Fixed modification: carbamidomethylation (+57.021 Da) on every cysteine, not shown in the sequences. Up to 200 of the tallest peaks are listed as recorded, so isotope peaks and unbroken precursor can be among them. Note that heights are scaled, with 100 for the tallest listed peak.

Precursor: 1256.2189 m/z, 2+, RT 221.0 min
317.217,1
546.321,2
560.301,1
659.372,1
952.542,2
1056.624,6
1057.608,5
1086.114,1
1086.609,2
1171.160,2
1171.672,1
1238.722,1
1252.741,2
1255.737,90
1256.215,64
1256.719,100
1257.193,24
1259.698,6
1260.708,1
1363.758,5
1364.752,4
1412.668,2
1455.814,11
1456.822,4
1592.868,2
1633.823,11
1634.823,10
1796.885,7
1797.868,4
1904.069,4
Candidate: AVGLGPLPTLHPVPGFELGIASAGIK
Posterior probability: 90%
Formula: C118H191N29O31
Share of listed intensity explained: 57%
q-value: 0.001
From protein: Arginine biosynthesis bifunctional protein ArgJ (argJ, P59612)
Protein positions: 2-27
Observed mass: 2510.423 Da
Order not fixed by the main ion series: A1-V2, G3-L4, P6-L7, P8-L10, P12-V13, P14-I20, A21-A23, G24-K26
Explained peaks: 317.22 = y3, 546.32 = y6, 952.54 = y19++, 1056.62 = b11, 1057.61 = y21++, 1086.11 = y22++, 1086.61 = y22++ M+1, 1171.16 = y24++, 1252.74 = b13, 1256.22 = precursor++, 1256.72 = precursor++ M+1, 1259.70 = y13, 1260.71 = y13 M+1, 1455.81 = y15, 1456.82 = y15 M+1, 1592.87 = y16, 1904.07 = y19

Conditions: Species sampled: Pseudomonas putida KT2440. The peptides come from proteins digested with trypsin. The spectra were recorded on LTQ Orbitrap XL.